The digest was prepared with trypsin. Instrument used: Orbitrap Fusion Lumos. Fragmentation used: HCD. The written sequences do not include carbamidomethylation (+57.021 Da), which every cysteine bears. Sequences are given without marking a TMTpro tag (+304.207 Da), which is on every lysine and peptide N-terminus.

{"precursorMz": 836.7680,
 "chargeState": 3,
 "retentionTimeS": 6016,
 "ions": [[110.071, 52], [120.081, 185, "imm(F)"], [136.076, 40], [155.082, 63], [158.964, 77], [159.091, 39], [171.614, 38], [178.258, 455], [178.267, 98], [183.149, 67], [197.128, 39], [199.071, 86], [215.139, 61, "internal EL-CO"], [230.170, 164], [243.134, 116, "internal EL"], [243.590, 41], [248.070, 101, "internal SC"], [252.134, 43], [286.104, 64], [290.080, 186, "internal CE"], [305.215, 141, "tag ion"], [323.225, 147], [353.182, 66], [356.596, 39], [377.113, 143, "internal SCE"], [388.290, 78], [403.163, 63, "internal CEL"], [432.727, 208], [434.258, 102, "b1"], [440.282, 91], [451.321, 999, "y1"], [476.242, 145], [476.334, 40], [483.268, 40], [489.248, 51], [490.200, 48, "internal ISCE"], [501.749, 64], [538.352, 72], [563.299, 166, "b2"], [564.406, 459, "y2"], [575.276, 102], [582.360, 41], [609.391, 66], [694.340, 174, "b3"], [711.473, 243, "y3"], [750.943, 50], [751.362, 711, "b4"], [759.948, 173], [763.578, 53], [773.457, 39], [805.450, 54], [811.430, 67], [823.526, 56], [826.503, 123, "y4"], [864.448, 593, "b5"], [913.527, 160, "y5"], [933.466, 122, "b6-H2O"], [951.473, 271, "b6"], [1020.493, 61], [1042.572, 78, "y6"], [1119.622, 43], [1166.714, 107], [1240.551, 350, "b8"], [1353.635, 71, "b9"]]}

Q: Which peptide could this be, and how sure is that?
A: EEMGISCELLESDFLK
Probability: 99%
Alternative assignments: none

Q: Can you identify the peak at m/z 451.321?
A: m/z: 451.321 | Ion: y1 | Description: the last residue (K), charge 1+

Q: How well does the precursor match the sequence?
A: The m/z calculates to 836.7668, so the error is +1.5 ppm.